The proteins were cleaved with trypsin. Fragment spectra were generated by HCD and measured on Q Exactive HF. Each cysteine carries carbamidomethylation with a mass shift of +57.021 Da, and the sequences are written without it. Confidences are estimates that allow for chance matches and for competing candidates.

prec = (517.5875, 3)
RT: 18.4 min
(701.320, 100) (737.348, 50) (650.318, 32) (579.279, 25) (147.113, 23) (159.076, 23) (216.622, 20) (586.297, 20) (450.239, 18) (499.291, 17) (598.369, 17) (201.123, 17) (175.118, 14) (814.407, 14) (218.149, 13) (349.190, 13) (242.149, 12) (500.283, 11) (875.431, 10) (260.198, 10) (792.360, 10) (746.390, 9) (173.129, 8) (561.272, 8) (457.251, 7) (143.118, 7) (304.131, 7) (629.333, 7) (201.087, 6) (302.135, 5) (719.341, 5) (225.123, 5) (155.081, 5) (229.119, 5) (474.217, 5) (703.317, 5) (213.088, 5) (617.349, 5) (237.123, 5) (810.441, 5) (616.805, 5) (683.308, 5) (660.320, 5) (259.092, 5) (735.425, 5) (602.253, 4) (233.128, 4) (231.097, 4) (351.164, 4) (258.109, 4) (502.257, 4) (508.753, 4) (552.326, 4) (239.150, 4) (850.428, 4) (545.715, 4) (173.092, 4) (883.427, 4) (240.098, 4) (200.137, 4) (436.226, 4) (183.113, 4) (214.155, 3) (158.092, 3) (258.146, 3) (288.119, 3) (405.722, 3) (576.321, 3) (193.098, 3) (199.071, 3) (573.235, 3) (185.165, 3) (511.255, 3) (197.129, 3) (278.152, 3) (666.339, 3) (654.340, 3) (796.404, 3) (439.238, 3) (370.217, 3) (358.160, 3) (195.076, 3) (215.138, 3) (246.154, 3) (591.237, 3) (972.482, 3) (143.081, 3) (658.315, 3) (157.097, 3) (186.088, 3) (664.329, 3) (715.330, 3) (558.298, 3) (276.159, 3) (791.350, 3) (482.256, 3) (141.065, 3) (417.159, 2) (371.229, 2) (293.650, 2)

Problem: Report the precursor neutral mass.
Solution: Neutral mass: 1549.741 Da; formula: (m/z − 1.00728) × 3.

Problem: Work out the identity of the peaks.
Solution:
147.11,y1 +K
218.15,y2 +A
349.19,y3 +M
450.24,y4 +T
579.28,y5 +E
650.32,y6 +A
737.35,y7 +S
850.43,y8 +L
370.22,b3 +VRN
457.25,b4 +S
586.30,b5 +E
293.65,b5++
701.32,b6 +D
351.16,b6++
814.41,b7 +L
972.48,b9 +SA
200.14,y2-H2O
201.12,y2-NH3
561.27,y5-H2O
719.34,y7-H2O
239.15,b2-NH3
439.24,b4-H2O
683.31,b6-H2O
883.43,b8-H2O
558.30,a5
141.07,int. SA-H2O
159.08,int. SA
173.09,int. AE-CO
201.09,int. AE
213.09,int. ET-H2O
229.12,int. DL
231.10,int. ET
288.12,int. SAE
302.14,int. AET
304.13,int. TMA
358.16,int. EDL

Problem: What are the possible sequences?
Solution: VRNSEDLSAETMAK
Chance of being right: 99%

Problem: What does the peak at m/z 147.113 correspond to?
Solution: The identity of the m/z 147.113 peak is y1: the last residue (K), charge 1+.